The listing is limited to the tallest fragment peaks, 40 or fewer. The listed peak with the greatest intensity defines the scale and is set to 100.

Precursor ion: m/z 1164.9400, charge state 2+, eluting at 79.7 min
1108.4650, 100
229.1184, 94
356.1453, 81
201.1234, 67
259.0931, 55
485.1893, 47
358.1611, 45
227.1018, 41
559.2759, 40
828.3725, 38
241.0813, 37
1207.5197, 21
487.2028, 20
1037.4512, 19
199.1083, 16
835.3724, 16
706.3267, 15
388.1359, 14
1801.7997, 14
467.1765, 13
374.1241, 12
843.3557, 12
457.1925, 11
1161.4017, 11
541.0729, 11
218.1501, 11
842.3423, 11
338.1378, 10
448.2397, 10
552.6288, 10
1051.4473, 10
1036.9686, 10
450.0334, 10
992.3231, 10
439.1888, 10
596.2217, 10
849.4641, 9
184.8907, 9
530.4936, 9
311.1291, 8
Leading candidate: EQ(deam)DEDEEMDVGTDEEEETAK
Estimated probability: 90%
Monoisotopic mass: 2327.8595 Da; Error: +2.6 ppm; Share of listed intensity explained: 41%; Bond coverage: 9 of 19; Protein: Endoplasmin (HSP90B1, P14625); Residues: 775-794; Observed mass: 2327.865 Da
Assignments:
mz,ion
1108.4650,y10
201.1234,y2-NH3
259.0931,b2
559.2759,y5-H2O
241.0813,b2-H2O
1207.5197,y11
835.3724,y7
706.3267,y6
388.1359,int. EEE
374.1241,b3
218.1501,y2
448.2397,y4
1051.4473,y9

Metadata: The sample originates from Homo sapiens. Acquired with HCD fragmentation.